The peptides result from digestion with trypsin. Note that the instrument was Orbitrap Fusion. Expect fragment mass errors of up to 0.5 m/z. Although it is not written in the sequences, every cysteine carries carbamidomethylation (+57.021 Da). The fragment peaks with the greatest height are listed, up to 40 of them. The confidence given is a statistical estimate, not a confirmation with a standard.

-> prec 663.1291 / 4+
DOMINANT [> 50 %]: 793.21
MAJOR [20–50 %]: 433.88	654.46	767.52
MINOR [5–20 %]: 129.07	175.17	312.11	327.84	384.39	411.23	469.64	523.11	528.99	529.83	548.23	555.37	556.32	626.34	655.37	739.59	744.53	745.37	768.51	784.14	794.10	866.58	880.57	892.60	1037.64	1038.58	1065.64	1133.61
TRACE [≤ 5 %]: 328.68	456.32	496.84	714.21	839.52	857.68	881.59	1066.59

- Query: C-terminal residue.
  The residue is arginine (R).

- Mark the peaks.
  175.17 y1 +R
312.11 y2 +H
411.23 y3 +V
548.23 y4 +H
1133.61 y10
744.53 y14++
496.84 y14+++
793.21 y15++ +P
528.99 y15+++
892.60 y18++ +AGA
456.32 b4
555.37 b5 +V
654.46 b6 +V
327.84 b6++
767.52 b7 +I
384.39 b7++
866.58 b8 +V
433.88 b8++
469.64 b9++ +A
1065.64 b11 +GA
784.14 y15-H2O++
129.07 a1
739.59 a7
1037.64 a11
556.32 b5 isotope
655.37 b6 isotope
768.51 b7 isotope
1066.59 b11 isotope

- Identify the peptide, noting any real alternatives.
  RGELVVIVAGAPPGTVGSTNLIHVHR, 0.99

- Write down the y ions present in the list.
  y1, y2, y3, y4, y10, y14, y15 and y18.

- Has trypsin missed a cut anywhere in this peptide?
  No cut occurred after R1, so the count is 1.